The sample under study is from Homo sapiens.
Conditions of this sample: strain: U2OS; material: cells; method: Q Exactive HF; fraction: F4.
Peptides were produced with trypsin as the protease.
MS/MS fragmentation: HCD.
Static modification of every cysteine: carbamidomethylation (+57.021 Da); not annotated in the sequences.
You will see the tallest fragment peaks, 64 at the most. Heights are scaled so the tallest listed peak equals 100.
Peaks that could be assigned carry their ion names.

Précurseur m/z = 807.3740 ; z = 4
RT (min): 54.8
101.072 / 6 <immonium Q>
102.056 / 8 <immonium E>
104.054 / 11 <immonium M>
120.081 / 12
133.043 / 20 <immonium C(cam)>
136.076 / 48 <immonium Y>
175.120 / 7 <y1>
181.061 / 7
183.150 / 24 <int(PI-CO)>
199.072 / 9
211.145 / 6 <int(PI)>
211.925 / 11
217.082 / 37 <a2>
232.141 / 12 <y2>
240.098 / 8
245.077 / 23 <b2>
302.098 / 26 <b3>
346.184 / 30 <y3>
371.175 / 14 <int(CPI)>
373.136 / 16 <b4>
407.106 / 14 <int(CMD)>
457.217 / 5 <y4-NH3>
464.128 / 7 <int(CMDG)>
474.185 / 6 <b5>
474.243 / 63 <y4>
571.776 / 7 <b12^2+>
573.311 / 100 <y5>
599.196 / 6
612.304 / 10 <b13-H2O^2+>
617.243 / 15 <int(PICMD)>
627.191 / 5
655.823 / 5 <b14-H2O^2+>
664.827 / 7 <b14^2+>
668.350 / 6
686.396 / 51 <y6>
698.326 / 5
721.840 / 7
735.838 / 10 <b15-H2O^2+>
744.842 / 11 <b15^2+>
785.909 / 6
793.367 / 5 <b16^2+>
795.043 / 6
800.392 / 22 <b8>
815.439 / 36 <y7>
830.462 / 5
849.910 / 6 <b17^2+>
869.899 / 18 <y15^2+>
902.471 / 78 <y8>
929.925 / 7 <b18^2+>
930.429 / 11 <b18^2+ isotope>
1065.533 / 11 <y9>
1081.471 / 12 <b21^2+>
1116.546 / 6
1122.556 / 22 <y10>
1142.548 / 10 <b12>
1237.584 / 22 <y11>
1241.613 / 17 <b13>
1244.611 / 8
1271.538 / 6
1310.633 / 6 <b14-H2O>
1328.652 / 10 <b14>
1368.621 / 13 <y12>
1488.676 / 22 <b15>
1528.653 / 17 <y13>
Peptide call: DEGATGLRPSGTVSCPICMDGYSEIVQNGR 99%
Modified residues: only the fixed ones
Molecular formula: C131H212N40O49S3
Calculated monoisotopic mass: 3225.4489 Da
Intensity explained: 89%
Precursor neutral mass: 3225.467 Da
Stretches of unproven order: D1-E2, G6-R8, P9-T12